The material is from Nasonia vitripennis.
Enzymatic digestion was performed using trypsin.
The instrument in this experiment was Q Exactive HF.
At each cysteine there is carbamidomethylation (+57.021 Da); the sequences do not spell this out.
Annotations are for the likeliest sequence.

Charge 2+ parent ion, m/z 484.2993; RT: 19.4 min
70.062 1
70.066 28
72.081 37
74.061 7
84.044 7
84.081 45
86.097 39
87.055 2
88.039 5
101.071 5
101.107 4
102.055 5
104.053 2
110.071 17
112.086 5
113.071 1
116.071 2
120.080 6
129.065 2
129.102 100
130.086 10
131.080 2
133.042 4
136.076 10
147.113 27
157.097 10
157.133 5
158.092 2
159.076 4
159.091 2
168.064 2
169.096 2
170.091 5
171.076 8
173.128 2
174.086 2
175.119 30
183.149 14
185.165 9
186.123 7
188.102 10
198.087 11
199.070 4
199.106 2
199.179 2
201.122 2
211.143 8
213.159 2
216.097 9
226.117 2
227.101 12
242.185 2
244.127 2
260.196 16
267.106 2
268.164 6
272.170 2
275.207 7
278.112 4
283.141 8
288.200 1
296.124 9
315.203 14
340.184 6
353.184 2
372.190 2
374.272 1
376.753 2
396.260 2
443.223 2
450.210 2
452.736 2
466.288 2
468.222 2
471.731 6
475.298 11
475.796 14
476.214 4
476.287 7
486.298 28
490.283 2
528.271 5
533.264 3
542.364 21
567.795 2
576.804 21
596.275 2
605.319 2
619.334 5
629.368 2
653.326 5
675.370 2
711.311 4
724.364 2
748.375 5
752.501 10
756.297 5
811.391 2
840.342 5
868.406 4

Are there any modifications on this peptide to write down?
Modifications to report: none.

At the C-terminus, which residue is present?
Residue: lysine (K).

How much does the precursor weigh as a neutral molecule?
966.584 Da, i.e. (m/z − 1.00728) × 2.

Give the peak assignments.
147.113,y1
275.207,y2
374.272,y3
542.364,y5
752.501,y7
376.753,y7++
216.097,b2
129.102,y1-H2O
130.086,y1-NH3
198.087,b2-H2O
199.070,b2-NH3
296.124,b3-NH3
101.071,a1
188.102,a2
475.298,prec-H2O++
268.164,int PAV
396.260,int PAVK
70.066,imm. P
72.081,imm. V
84.044,imm. Q-NH3
84.081,imm. K-NH3
86.097,imm. L/I
101.107,imm. K

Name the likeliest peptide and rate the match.
1) QSPLPAVKK, secure

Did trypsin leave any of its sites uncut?
1 in total, after K8.

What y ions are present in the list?
y1, y2, y3, y5 and y7.

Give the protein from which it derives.
RRM domain-containing protein (A0A7M7Q6E7), residues 577 to 585.

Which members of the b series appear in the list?
b2.